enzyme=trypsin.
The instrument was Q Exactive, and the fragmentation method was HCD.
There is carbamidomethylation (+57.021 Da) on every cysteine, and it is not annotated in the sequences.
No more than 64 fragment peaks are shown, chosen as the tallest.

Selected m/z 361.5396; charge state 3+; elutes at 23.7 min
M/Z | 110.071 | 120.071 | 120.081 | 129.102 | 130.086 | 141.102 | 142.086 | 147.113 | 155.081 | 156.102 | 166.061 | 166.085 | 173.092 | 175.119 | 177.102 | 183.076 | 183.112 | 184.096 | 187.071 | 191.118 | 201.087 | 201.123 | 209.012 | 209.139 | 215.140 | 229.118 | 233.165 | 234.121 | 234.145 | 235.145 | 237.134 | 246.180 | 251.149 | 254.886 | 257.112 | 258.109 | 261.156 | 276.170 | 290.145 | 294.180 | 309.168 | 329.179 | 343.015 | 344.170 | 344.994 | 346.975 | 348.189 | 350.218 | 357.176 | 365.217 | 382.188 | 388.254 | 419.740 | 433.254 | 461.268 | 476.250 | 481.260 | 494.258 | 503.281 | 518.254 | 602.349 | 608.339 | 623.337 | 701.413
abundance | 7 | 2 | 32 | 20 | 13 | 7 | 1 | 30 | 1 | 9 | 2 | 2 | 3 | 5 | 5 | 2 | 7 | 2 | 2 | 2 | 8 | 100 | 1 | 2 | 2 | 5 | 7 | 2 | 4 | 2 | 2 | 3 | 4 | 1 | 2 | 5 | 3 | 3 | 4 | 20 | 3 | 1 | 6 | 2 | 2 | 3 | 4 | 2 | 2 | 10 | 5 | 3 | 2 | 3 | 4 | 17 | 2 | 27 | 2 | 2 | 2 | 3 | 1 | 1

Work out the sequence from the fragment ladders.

The 3+ precursor ion, m/z 361.5396, has neutral mass 1081.597 Da.

y ladder, read from the C-terminal end, beginning with water plus a proton (19.018):
y1 147.113: +128.095 = K
y2 246.180: +99.067 = V
y4 388.254: +142.074 = a mass that would fit A + A
y5 503.281: +115.027 = D
y6 602.349: +99.068 = V
y7 701.413: +99.064 = V
Delta (MH+ - last y): 381.19 = a gap that this step does not resolve

Reading the b ions from the N-terminus, with a proton (1.007) as the start:
b(n) 382.188: +381.181 = a gap that this step does not resolve
b(n) 481.260: +99.072 = V

Sequence with mass gaps: [gap 381.181]VVD[gap 142.074]VK.

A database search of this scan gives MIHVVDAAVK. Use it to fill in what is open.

381.181 Da is MIH, whose residues add up to 381.183.
142.074 Da is AA, whose residues add up to 142.074.
Total: 1081.595 Da calculated, 1081.597 Da from the precursor.

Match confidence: 0.99
Assignments: [(147.113, "y1"), (246.180, "y2"), (388.254, "y4"), (503.281, "y5"), (602.349, "y6"), (701.413, "y7"), (419.740, "y8²⁺"), (382.188, "b3"), (481.260, "b4"), (129.102, "y1-H2O"), (130.086, "y1-NH3"), (110.071, "imm H")]